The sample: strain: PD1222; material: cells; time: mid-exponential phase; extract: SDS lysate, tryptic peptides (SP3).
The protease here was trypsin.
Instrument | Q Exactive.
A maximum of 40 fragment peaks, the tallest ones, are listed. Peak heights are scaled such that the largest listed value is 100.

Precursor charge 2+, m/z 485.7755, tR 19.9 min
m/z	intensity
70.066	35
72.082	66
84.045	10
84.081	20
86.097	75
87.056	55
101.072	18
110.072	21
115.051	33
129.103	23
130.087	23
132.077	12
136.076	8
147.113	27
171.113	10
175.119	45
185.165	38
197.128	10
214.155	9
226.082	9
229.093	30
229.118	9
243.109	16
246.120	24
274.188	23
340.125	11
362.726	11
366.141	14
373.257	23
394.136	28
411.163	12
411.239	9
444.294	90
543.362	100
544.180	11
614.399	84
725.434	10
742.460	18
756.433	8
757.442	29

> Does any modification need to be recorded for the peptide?
Nope.

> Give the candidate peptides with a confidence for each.
GGNQAVAVVR
Est. probability: 0.99
Next best: n/a

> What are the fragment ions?
immonium V 72.082
immonium Q-NH3 84.045
a2 87.056
immonium Q 101.072
b2 115.051
int AV 171.113
y1 175.119
b3 229.093
int NQ 243.109
y2 274.188
b4-NH3 340.125
y3 373.257
b5-NH3 411.163
y4 444.294
y5 543.362
y6 614.399
y7-NH3 725.434
y7 742.460